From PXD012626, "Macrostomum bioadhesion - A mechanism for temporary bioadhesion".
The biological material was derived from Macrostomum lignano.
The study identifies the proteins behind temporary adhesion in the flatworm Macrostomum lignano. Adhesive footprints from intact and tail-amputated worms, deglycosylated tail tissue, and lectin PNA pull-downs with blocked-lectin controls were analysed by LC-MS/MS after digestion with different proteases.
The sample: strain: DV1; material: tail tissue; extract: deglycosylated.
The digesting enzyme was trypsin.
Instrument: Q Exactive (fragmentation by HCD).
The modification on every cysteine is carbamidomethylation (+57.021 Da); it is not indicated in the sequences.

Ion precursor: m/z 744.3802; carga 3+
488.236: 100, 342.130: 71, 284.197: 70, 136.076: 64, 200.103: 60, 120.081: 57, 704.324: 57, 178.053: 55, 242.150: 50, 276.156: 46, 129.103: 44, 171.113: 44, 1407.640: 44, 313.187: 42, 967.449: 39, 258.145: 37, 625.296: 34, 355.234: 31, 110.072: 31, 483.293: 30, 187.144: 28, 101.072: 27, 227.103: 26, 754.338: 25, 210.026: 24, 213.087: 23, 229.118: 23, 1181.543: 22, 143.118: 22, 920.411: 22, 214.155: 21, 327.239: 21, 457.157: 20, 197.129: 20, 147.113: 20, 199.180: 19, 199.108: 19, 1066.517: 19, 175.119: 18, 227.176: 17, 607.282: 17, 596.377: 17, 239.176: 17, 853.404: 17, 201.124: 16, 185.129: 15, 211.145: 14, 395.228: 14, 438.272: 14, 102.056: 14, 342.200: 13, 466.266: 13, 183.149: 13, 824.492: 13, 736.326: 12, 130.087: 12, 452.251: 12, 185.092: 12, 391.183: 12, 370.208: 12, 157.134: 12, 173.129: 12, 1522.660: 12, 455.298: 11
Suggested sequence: LGLAQLLDPEDVNVEHPDEK
Chance of being right: 99%
Could also be: none close
Elemental formula: C97H155N25O35
Theoretical neutral mass: 2230.1117 Da
Mass error: +3.1 ppm
Intensity explained: 78%
Backbone bonds with an ion: 17 of 19
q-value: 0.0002
Neutral mass: 2230.119 Da
Residues whose order the peaks leave open: L1-G2, P9-E10
Peak annotations: 147.113 is y1, 276.156 is y2, 391.183 is y3, 488.236 is y4, 625.296 is y5, 754.338 is y6, 853.404 is y7, 967.449 is y8, 1066.517 is y9, 1181.543 is y10, 1407.640 is y12, 704.324 is y12^2, 1522.660 is y13, 171.113 is b2, 284.197 is b3, 355.234 is b4, 483.293 is b5, 596.377 is b6, 824.492 is b8, 129.103 is y1-H2O, 130.087 is y1-NH3, 258.145 is y2-H2O, 607.282 is y5-H2O, 736.326 is y6-H2O, 466.266 is b5-NH3, 143.118 is a2, 327.239 is a4, 455.298 is a5, 157.134 is int LA-CO, 185.092 is int DP-CO, 185.129 is int LA, 199.108 is int PE-CO, 199.180 is int LL-CO, 200.103 is int AQ, 201.124 is int LD-CO, 213.087 is int DP, 214.155 is int QL-CO, 227.103 is int PE, 227.176 is int LL, 229.118 is int LD, 242.150 is int QL, 313.187 is int LAQ, 342.130 is int DPE, 342.200 is int LLD, 370.208 is int GLAQ, 457.157 is int DPED, 101.072 is imm Q, 102.056 is imm E, 110.072 is imm H